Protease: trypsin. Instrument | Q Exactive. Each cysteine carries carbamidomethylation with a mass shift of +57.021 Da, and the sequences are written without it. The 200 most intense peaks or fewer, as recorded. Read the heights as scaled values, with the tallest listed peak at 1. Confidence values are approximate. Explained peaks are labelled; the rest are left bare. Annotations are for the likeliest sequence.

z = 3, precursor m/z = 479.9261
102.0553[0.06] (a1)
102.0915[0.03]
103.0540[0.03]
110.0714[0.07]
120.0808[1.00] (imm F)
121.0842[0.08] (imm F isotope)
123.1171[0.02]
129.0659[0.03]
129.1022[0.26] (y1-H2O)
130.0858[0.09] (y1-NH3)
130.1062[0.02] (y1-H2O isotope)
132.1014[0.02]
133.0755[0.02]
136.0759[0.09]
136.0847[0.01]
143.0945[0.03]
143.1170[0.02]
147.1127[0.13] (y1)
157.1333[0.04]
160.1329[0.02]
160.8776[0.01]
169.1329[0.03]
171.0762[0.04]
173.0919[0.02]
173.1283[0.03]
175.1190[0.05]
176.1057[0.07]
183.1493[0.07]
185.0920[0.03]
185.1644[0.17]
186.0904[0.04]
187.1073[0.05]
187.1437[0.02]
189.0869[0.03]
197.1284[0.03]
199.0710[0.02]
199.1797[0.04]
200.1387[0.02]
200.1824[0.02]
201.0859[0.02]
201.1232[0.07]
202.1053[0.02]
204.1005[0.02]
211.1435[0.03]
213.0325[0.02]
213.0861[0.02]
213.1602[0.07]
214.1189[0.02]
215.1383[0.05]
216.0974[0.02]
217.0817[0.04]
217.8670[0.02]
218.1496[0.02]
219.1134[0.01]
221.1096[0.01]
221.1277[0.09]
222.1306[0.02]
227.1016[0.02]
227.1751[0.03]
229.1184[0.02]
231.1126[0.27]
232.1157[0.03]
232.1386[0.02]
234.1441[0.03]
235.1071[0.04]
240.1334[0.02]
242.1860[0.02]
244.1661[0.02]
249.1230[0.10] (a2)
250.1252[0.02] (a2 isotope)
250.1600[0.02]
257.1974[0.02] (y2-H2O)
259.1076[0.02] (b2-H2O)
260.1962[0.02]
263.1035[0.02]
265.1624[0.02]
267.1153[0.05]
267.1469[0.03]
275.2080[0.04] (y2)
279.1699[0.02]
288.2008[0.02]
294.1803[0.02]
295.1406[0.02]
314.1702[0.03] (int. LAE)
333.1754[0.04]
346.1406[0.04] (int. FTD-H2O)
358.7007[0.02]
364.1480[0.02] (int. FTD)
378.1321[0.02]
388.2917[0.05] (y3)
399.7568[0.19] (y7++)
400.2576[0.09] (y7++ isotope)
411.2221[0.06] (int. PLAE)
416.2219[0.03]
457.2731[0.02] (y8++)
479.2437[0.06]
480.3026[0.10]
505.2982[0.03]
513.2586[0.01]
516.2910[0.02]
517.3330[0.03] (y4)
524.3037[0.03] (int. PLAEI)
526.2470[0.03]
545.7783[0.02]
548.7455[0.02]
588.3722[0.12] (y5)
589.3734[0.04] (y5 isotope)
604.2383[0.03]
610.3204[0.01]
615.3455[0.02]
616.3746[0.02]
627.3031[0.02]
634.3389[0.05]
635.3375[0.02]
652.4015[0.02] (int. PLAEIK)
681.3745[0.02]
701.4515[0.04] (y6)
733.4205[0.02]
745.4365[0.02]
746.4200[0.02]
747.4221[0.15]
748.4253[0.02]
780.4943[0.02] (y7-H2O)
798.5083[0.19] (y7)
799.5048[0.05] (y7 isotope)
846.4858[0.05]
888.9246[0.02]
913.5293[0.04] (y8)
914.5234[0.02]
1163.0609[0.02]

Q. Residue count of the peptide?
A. 12 residues long.

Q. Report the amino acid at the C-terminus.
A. K (lysine).

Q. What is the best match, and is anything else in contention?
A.
1) EFFTDPLAEIKK | 99%

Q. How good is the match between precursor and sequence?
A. The error is +0.9 ppm, given a calculated m/z of 479.9257.

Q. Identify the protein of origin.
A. Complement factor I (cfi, A0AC58IMY0), residues 426 to 437.

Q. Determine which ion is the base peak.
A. m/z 120.0808 is due to imm F, that is, the immonium ion of phenylalanine.